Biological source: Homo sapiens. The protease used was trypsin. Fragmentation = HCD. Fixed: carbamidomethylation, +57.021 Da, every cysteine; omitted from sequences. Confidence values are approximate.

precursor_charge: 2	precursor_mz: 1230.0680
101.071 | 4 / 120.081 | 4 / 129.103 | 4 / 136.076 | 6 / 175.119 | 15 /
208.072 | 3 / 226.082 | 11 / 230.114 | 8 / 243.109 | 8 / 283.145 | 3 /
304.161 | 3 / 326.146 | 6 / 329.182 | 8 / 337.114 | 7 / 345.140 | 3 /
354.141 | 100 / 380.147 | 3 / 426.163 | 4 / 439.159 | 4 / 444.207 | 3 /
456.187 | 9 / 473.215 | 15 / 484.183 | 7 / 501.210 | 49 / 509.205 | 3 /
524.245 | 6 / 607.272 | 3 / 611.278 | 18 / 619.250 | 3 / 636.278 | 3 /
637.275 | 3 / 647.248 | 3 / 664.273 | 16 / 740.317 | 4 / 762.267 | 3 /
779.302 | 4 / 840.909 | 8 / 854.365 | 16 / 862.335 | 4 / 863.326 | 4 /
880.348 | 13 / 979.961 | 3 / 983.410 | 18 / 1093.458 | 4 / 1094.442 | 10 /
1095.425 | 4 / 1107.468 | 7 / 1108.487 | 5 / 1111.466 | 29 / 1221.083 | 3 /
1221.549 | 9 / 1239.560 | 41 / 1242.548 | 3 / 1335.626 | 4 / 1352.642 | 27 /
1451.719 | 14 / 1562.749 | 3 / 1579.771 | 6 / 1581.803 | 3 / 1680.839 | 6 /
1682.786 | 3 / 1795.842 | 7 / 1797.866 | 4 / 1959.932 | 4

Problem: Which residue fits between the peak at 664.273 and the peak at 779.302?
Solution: The peaks are 115.029 apart, matching aspartate (D) with residue mass 115.027.

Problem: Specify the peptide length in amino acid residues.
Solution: 20 residues in total.

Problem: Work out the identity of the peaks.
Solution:
| m/z | ion |
|---|---|
| 175.119 | y1 +R |
| 304.161 | y2 +E |
| 524.245 | y4 +GY |
| 611.278 | y5 +S |
| 740.317 | y6 +E |
| 854.365 | y7 +N |
| 983.410 | y8 +E |
| 1111.466 | y9 +Q |
| 1239.560 | y10 +K |
| 1352.642 | y11 +I |
| 1451.719 | y12 +V |
| 1579.771 | y13 +Q |
| 840.909 | y14++ +T |
| 1795.842 | y15 +D |
| 979.961 | y16++ +Y |
| 226.082 | b2 +(-17.03)-QN |
| 354.141 | b3 +Q |
| 501.210 | b4 +F |
| 664.273 | b5 +Y |
| 779.302 | b6 +D |
| 880.348 | b7 +T |
| 1107.468 | b9 +QV |
| 1093.458 | y9-H2O |
| 1094.442 | y9-NH3 |
| 1335.626 | y11-NH3 |
| 1562.749 | y13-NH3 |
| 208.072 | b2-H2O |
| 337.114 | b3-NH3 |
| 484.183 | b4-NH3 |
| 647.248 | b5-NH3 |
| 762.267 | b6-NH3 |
| 862.335 | b7-H2O |
| 863.326 | b7-NH3 |
| 326.146 | a3 |
| 473.215 | a4 |
| 636.278 | a5 |
| 1221.549 | precursor-NH3++ |
| 230.114 | internal-TQ |
| 243.109 | internal-NQ |
| 329.182 | internal-TQV |
| 345.140 | internal-DTQ |
| 380.147 | internal-YDT |
| 426.163 | internal-FYD |
| 444.207 | internal-DTQV |
| 101.071 | immonium Q |
| 120.081 | immonium F |
| 136.076 | immonium Y |

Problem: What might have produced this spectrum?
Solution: (-17.03)-QNQFYDTQVIKQENESGYER
ID confidence: 99%

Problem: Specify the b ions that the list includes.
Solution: b2, b3, b4, b5, b6, b7 and b9.